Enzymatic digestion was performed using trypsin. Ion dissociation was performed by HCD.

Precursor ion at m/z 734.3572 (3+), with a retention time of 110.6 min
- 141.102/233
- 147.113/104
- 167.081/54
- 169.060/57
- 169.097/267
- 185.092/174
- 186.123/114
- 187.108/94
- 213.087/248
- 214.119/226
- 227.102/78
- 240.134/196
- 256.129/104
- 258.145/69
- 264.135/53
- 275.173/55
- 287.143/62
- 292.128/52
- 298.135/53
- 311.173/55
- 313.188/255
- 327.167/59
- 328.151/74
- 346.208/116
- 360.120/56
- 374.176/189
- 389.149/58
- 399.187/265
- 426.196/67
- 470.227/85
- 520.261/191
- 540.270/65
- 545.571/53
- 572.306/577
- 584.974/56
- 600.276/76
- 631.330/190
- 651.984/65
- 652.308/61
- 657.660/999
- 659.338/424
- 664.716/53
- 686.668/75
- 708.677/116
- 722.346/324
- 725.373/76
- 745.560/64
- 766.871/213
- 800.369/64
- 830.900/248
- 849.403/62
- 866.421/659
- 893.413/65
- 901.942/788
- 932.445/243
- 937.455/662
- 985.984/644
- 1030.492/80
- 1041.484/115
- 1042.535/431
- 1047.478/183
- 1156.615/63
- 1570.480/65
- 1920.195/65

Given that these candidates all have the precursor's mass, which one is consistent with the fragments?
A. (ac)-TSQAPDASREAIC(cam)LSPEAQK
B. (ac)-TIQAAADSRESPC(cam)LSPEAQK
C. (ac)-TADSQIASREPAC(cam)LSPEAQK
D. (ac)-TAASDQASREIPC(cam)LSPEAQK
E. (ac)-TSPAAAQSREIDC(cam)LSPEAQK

(E)

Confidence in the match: 0.99
Interpreted peaks:
141.102,int(PA-CO)
147.113,y(1)
167.081,int(SP-H2O)
169.097,int(PA)
185.092,int(SP)
213.087,b(2)-H2O
214.119,int(AAA)
227.102,int(PE)
240.134,int(PAA)
256.129,int(SPA)
258.145,y(2)-NH3
275.173,y(2)
311.173,int(PAAA)
327.167,int(SPAA)
328.151,b(3)
346.208,y(3)
389.149,int(IDC(cam))
399.187,b(4)
426.196,int(PEAQ)
470.227,b(5)
572.306,y(5)
657.660,y(18)+++
659.338,y(6)
686.668,y(19)+++
766.871,y(13)++
830.900,y(14)++
866.421,y(15)++
893.413,y(16)-NH3++
901.942,y(16)++
932.445,y(8)
937.455,y(17)++
985.984,y(18)++
1041.484,b(10)
1047.478,y(9)